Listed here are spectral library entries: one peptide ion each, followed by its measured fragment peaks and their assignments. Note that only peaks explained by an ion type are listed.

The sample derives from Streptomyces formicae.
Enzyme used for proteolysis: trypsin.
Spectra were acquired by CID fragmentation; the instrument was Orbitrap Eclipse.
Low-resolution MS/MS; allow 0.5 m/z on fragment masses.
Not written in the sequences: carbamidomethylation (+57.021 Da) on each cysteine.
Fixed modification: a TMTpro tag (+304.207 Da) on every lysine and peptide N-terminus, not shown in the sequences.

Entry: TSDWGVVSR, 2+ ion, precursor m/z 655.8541
(344.2, 3%) = y3-NH3+
(406.2, 3%) = b1+
(590.3, 2%) = b3-H2O+
(608.4, 94%) = b3+
(609.3, 5%) = b3+ 13C
(647.0, 18%) = p-H2O++
(703.4, 100%) = y6+
(794.4, 2%) = b4+
(851.4, 6%) = b5+
(905.4, 8%) = y8+
(950.5, 11%) = b6+
(1049.5, 6%) = b7+
(1118.6, 2%) = b8-H2O+
(1136.6, 6%) = b8+
(1137.5, 2%) = b8+ 13C
How sure: high, 99%

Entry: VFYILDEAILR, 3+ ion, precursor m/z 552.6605
(175.1, 9%) = y1+
(288.3, 32%) = y2+
(357.7, 12%) = b3++
(401.3, 43%) = y3+
(404.3, 10%) = b1+
(470.8, 81%) = b5++
(472.3, 44%) = y4+
(473.4, 8%) = y4+ 13C
(528.2, 14%) = b6++
(592.8, 31%) = b7++
(601.4, 28%) = y5+
(602.4, 6%) = y5+ 13C
(628.4, 69%) = b8++
(684.9, 54%) = b9++
(698.4, 10%) = y6-H2O+
(714.4, 63%) = b3+
(715.4, 14%) = b3+ 13C
(716.4, 100%) = y6+
(717.4, 27%) = y6+ 13C
(741.4, 33%) = b10++
(827.5, 78%) = b4+
(828.5, 22%) = b4+ 13C
(829.5, 46%) = y7+
(830.4, 16%) = y7+ 13C
(940.6, 10%) = b5+
How sure: high, 99%

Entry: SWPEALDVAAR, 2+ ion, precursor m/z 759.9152
(364.2, 5%) = a1+
(392.2, 22%) = b1+
(416.2, 63%) = y4+
(550.3, 6%) = a2+
(560.4, 7%) = b2-H2O+
(578.3, 38%) = b2+
(715.4, 20%) = y7+
(751.0, 16%) = p-H2O++
(804.4, 16%) = b4+
(875.4, 8%) = b5+
(941.5, 59%) = y9+
(942.4, 6%) = y9+ 13C
(988.6, 8%) = b6+
(1103.6, 100%) = b7+
(1104.6, 12%) = b7+ 13C
(1127.5, 40%) = y10+
(1128.5, 11%) = y10+ 13C
(1273.6, 8%) = b9+
(1344.7, 13%) = b10+
How sure: high, 99%

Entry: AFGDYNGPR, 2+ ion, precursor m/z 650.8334
(376.2, 14%) = b1+
(580.4, 7%) = b3+
(606.3, 100%) = y5+
(607.3, 13%) = y5+ 13C
(641.8, 30%) = p-H2O++
(695.4, 82%) = b4+
(696.3, 8%) = b4+ 13C
(858.4, 9%) = b5+
(925.4, 20%) = y8+
(972.5, 8%) = b6+
(1029.5, 9%) = b7+
How sure: high, 99%

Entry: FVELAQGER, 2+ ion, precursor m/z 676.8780
(424.3, 25%) = a1+
(451.3, 39%) = y8++
(452.2, 95%) = b1+
(551.4, 53%) = b2+
(655.4, 35%) = y6-H2O+
(656.3, 58%) = y6-NH3+
(667.8, 100%) = p-H2O++
(793.5, 49%) = b4+
(802.5, 47%) = y7+
(864.5, 53%) = b5+
(901.5, 94%) = y8+
(902.4, 36%) = y8+ 13C
(992.6, 56%) = b6+
(1178.6, 66%) = b8+
(1179.5, 20%) = b8+ 13C
How sure: high, 99%